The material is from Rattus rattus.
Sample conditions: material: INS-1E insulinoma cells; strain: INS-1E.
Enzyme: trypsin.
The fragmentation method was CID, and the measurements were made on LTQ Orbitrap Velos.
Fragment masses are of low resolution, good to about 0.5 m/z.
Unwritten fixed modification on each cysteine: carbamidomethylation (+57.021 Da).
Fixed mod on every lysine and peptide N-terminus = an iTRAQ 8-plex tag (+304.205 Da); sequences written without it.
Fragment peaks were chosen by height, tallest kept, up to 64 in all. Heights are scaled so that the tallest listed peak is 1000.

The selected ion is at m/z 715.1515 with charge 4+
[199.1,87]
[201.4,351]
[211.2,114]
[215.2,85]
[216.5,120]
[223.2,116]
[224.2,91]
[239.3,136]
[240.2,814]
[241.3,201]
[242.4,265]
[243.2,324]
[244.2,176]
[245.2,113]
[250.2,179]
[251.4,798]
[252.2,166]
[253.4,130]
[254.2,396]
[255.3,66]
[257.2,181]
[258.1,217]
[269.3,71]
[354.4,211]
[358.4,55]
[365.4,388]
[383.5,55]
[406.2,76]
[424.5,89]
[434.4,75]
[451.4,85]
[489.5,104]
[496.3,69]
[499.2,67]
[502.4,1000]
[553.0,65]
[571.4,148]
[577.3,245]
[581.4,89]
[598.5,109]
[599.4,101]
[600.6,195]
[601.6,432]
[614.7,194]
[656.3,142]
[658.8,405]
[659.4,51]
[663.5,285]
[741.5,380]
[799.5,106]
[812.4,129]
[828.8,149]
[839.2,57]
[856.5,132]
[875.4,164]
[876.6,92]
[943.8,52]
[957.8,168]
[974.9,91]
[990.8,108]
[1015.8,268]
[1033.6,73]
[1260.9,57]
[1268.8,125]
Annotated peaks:
ion	m/z
y3^2	201.4
y7^2	358.4
y3-H2O	383.5
b1	406.2
y4	502.4
y5	601.6
y6	658.8
b4	663.5
y8 or b14-H2O^2	828.8
b6	875.4
b6 13C	876.6
y9	943.8
b17^2	1015.8
Proposed sequence: TVASPDVTVEAAVEQIDIGGVTLLR, fairly confident
Formula: C118[13C]7H213N32[15N]O42; Error: +0.6 ppm; Explained intensity: 28%; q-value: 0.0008; Precursor neutral mass: 2856.577 Da